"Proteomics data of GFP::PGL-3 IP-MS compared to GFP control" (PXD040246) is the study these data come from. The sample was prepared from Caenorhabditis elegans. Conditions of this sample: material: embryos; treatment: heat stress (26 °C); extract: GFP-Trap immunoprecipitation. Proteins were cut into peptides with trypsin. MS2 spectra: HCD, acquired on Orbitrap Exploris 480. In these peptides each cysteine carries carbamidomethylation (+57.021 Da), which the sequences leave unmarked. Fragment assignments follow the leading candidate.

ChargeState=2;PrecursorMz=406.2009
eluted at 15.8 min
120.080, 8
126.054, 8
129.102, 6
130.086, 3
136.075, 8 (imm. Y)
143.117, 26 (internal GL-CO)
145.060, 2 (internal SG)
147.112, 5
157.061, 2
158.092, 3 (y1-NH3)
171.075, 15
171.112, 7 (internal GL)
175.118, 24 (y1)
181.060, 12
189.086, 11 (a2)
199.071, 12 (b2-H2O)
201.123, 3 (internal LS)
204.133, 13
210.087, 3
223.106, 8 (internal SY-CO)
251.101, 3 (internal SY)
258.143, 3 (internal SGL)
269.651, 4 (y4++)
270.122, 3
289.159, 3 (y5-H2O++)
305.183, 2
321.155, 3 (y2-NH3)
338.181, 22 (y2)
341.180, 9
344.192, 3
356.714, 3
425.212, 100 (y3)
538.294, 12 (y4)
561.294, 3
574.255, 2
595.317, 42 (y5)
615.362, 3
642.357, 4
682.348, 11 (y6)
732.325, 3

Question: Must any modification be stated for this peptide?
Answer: None.

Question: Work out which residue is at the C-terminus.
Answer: Arginine, symbol R.

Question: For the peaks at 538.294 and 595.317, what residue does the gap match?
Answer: Taking the difference yields 57.023, in agreement with glycine (G), residue mass 57.021.

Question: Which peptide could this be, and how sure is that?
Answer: ESGLSYR [secure]

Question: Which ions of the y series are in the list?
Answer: y1, y2, y3, y4, y5 and y6.

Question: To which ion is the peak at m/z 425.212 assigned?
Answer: The peak at m/z 425.212 belongs to y3, i.e. the last 3 residues (SYR), charge 1+.